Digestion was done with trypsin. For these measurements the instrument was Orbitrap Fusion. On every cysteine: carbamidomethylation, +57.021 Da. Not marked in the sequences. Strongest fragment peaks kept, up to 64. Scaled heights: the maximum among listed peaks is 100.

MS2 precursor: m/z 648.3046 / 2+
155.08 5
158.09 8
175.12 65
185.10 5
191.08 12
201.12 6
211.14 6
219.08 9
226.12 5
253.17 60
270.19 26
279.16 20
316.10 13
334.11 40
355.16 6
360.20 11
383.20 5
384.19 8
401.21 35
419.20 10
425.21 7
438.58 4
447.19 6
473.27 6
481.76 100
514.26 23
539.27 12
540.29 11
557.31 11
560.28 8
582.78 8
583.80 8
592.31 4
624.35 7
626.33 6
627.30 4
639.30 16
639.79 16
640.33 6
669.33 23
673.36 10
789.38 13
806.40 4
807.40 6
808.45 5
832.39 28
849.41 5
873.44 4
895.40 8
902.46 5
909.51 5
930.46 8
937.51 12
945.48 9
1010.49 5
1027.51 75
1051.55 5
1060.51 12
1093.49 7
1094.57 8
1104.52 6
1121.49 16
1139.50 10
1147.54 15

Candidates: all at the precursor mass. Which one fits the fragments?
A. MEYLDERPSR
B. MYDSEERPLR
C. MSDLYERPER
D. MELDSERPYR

Answer C: MSDLYERPER. Count the b and y ions that match: 3 for A, 3 for B, 13 for C and 4 for D.

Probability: 99%
Explained peaks: {"158.09": "y1-NH3+", "175.12": "y1+", "191.08": "a2+", "219.08": "b2+", "316.10": "b3-H2O+", "334.11": "b3+", "383.20": "y3-H2O+", "384.19": "y3-NH3+", "401.21": "y3+", "419.20": "a4+", "425.21": "y6++", "447.19": "b4+", "481.76": "y7++", "539.27": "y8++", "540.29": "y4-NH3+", "557.31": "y4+", "582.78": "y9++", "639.30": "prec-H2O++", "639.79": "prec-NH3++", "669.33": "y5-NH3+", "832.39": "y6-NH3+", "849.41": "y6+", "895.40": "b7+", "945.48": "y7-NH3+", "1060.51": "y8-NH3+", "1093.49": "a9+", "1121.49": "b9+", "1147.54": "y9-NH3+"}
Probable second peptide in the scan: LRPGAELAENAR, charge 2, m/z 648.85; its peaks: b2+ 270.19, y3+ 360.20, y5+ 560.28, b6+ 624.35, y6+ 673.36, y8+ 873.44, y9+ 930.46, b9+ 937.51, y10+ 1027.51, b10+ 1051.55